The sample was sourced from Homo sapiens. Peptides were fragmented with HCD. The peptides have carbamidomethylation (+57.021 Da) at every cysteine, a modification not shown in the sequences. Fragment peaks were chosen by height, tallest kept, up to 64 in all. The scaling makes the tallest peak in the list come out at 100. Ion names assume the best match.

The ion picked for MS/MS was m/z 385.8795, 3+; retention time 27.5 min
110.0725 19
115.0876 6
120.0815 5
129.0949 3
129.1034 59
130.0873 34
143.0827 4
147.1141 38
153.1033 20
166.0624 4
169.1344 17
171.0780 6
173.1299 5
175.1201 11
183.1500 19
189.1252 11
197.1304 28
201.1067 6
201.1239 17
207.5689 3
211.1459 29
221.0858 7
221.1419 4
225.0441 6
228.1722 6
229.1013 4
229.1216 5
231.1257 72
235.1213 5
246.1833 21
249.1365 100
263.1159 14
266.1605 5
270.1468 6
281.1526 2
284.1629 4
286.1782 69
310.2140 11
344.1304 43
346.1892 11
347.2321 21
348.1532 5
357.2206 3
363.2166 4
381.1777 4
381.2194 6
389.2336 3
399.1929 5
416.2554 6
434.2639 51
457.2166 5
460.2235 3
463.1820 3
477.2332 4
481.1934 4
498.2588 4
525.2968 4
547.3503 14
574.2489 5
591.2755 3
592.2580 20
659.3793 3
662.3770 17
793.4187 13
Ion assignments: 147.1141: y1; 246.1833: y2; 347.2321: y3; 434.2639: y4; 547.3503: y5; 662.3770: y6; 793.4187: y7; 266.1605: b2; 363.2166: b3; 129.1034: y1-H2O; 130.0873: y1-NH3; 228.1722: y2-H2O; 416.2554: y4-H2O; 249.1365: b2-NH3; 346.1892: b3-NH3; 477.2332: b4-NH3; 591.2755: b5-H2O; 592.2580: b5-NH3; 173.1299: internal LS-CO; 201.1067: internal PM-CO; 201.1239: internal LS; 229.1013: internal PM; 229.1216: internal DL; 235.1213: internal HP; 344.1304: internal PMD; 457.2166: internal PMDL; 481.1934: internal HPMD; 110.0725: imm(H)
Suggested sequence: KHPMDLSTVK, 99%
Formula: C50H86N14O15S
Precursor mass error: +4.2 ppm
Order not fixed by the main ion series: K1-H2